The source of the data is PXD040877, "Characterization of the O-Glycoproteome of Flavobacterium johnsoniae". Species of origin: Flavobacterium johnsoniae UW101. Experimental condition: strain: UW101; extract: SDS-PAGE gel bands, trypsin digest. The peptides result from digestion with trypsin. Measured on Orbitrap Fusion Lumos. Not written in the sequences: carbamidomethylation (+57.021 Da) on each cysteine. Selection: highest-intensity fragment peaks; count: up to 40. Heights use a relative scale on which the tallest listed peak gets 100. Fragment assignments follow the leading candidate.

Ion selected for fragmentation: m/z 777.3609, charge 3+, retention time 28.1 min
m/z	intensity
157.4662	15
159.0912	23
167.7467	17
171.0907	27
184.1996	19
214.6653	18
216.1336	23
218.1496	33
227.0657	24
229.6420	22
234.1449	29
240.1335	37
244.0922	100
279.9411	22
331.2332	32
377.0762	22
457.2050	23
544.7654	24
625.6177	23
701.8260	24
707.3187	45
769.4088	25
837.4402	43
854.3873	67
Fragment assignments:
216.1336  y2-H2O
227.0657  b2-NH3
234.1449  y2
244.0922  b2
457.2050  b4
707.3187  y6
854.3873  y7
Peptide call: DQVNIKENYDEKFTENESK
Probability: 0.90
PTMs: none | Theoretical neutral mass: 2329.0710 Da | Explained intensity: 42% | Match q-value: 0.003 | From protein: alpha-L-fucosidase (Fjoh_2040, A5FIA5) | Neutral mass: 2329.061 Da | Order not shown by the fragments: D1-Q2, V3-N4, I5-K12, T14-E17, S18-K19